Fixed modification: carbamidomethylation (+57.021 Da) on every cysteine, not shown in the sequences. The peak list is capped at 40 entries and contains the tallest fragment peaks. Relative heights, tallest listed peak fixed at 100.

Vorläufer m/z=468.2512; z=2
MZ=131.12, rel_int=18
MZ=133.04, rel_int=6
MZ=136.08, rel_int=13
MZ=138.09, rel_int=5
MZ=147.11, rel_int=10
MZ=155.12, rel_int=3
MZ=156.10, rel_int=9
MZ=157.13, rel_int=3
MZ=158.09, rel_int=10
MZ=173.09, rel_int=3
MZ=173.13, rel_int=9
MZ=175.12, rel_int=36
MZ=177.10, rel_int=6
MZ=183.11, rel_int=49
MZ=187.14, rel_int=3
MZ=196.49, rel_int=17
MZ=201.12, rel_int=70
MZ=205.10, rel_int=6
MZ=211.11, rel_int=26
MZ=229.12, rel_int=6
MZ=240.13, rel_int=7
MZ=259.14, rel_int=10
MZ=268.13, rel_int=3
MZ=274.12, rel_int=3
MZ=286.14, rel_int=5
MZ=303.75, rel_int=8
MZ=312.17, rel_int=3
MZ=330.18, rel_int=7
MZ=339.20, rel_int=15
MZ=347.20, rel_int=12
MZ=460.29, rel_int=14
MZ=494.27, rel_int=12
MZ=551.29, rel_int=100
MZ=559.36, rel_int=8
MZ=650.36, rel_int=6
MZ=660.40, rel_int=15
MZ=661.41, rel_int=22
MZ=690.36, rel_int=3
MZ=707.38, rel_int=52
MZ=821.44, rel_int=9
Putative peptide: EVGVGFATR - high
Mods: none
Formula: C41H66N12O13
Mass error: +0.7 ppm
Protein match: Fatty acid binding protein 4 (FABP4, A0A3Q2L425)
Species: Equus caballus
Observed mass: 934.488 Da
Fragment annotation:
ion	m/z
y5	551.29
a2	201.12
y7	707.38
y1	175.12
b2-18	211.11
y4	494.27
y3	347.20
y1-17	158.09
y2-17	259.14
y3-17	330.18
y6	650.36
b2	229.12
internal GF-28	177.10
internal GF	205.10
b3	286.14
internal AT	173.09
b3-18	268.13
y7-17	690.36

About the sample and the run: The sample was taken from Equus caballus. Conditions of this sample: material: dental pulp of cheek tooth; extract: guanidine hydrochloride extract. Enzymatic digestion was performed using trypsin. These spectra were measured on Q Exactive HF.